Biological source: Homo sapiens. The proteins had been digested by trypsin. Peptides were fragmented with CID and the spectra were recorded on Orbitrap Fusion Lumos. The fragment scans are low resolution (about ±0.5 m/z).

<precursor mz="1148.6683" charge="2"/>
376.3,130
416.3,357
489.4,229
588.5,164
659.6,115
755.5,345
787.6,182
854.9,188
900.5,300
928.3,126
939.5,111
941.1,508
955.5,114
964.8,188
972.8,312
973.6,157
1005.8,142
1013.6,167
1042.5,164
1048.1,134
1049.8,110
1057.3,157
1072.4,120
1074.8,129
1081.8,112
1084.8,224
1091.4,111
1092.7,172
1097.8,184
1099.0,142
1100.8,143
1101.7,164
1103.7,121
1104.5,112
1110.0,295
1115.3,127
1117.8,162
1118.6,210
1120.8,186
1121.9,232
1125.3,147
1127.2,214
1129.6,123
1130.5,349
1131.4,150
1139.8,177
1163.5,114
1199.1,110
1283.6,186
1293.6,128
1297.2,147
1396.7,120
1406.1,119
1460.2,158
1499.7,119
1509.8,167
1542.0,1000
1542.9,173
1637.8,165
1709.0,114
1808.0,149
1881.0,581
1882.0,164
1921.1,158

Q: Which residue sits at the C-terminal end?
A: Residue: lysine (K).

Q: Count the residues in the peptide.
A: Residue count: 17.

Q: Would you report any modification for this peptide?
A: Yes. Mods: a TMT 6/10/11-plex tag on the N-terminus and a TMT 6/10/11-plex tag on K17.

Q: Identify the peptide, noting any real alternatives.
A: [TMT6plex]-SVPNQPSTNEILQAVLK[TMT6plex] (0.99)

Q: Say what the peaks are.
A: 376.3: y1, 416.3: b2, 489.4: y2, 588.5: y3, 659.6: y4, 755.5: b5, 787.6: y5, 900.5: y6, 939.5: b7, 941.1: y15²⁺, 1013.6: y7, 1139.8: precursor-H2O²⁺, 1283.6: b10, 1396.7: b11, 1509.8: b12, 1542.0: y12, 1542.9: y12+i, 1637.8: b13, 1709.0: b14, 1808.0: b15, 1881.0: y15, 1882.0: y15+i, 1921.1: b16

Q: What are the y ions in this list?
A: y1, y2, y3, y4, y5, y6, y7, y12 and y15.

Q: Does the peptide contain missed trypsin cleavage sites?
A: Missed cleavages: none.